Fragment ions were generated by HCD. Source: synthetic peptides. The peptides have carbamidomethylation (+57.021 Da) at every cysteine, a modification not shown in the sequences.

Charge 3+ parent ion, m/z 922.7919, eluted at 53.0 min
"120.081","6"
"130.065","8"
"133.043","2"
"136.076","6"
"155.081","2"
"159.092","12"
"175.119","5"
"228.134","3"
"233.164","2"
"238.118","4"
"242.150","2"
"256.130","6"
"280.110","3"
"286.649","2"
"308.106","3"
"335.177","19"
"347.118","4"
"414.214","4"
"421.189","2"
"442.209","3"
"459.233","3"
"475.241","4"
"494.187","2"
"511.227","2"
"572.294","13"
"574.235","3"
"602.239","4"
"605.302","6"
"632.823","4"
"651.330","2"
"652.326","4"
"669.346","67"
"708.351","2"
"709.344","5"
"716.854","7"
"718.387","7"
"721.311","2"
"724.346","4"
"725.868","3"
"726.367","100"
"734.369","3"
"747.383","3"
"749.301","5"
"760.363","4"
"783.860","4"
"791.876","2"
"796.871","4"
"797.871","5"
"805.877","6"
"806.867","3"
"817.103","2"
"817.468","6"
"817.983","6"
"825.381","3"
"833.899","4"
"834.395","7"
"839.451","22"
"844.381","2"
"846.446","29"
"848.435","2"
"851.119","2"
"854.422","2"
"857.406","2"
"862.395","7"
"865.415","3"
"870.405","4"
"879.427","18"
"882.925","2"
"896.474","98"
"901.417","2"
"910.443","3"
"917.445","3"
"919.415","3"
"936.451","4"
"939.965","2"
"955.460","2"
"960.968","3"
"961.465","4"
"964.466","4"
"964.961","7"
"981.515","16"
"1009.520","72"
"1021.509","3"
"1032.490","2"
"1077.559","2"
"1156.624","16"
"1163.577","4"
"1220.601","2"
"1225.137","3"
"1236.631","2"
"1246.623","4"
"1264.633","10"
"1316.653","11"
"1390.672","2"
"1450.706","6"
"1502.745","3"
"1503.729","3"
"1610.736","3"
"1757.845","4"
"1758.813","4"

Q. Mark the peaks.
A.
| m/z | ion |
|---|---|
| 726.367 | y7 |
| 896.474 | y9 |
| 1009.520 | b8 |
| 669.346 | y6 |
| 846.446 | b7 |
| 839.451 | y8 |
| 335.177 | y6(2+) |
| 879.427 | y16(2+) |
| 981.515 | a8 |
| 1156.624 | y11 |
| 572.294 | y5 |
| 159.092 | imm. W |
| 1316.653 | y12 |
| 1264.633 | b11 |
| 964.961 | b16(2+)+i |
| 716.854 | b12-18(2+) |
| 718.387 | b6 |
| 805.877 | b13(2+) |
| 605.302 | b5 |
| 256.130 | int. PGT |
| 1450.706 | b12 |
| 136.076 | imm. Y |
| 120.081 | imm. F |
| 175.119 | y1 |
| 709.344 | y7-17 |
| 964.466 | b16(2+) |
| 870.405 | b14-18(2+) |
| 632.823 | b11(2+) |
| 347.118 | int. WC |
| 475.241 | y4 |
| 796.871 | b13-18(2+) |
| 1246.623 | b11-18 |
| 961.465 | y17(2+)+i |
| 1163.577 | b10 |
| 238.118 | int. PGT-18 |
| 652.326 | y6-17 |
| 602.239 | int. PGTWC |
| 442.209 | int. PGTW |
| 280.110 | int. CF-28 |
| 1610.736 | b13 |
| 308.106 | int. CF |
| 459.233 | b4-17 |
| 725.868 | b12(2+) |
| 960.968 | y17(2+) |
| 1502.745 | y13 |
| 228.134 | int. GLG |
| 155.081 | int. PG |
| 133.043 | imm. C(cam) |
| 955.460 | b16-18(2+) |
| 286.649 | y5(2+) |
| 494.187 | int. WCF |
| 1236.631 | a11 |
| 242.150 | int. LQ |
| 421.189 | int. CFI |

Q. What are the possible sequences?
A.
1. VGRYELQYPGTWCFIGLGPPGGWR (99%)

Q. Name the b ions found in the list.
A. b5, b6, b7, b8, b10, b11, b12, b13 and b16.